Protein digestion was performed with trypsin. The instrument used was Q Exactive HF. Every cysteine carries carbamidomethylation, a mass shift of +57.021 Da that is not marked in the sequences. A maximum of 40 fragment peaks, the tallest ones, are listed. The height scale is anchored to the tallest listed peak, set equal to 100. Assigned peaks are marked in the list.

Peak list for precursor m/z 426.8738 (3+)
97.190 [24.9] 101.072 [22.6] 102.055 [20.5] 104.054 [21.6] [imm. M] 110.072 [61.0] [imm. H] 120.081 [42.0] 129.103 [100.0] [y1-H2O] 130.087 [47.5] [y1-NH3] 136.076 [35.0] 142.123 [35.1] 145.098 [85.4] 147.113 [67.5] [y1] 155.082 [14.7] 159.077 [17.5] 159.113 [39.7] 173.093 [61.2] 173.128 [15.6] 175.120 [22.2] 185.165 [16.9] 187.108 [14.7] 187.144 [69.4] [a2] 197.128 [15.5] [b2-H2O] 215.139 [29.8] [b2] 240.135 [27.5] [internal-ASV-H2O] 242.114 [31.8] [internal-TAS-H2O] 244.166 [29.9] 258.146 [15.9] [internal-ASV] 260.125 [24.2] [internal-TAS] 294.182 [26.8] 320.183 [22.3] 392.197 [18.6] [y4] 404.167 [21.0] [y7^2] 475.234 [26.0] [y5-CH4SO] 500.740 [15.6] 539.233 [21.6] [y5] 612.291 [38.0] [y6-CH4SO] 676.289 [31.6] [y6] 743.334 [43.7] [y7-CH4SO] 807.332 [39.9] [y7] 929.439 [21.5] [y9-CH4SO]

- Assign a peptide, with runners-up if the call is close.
  ITASVMHM[Oxidation]GGMK - 0.95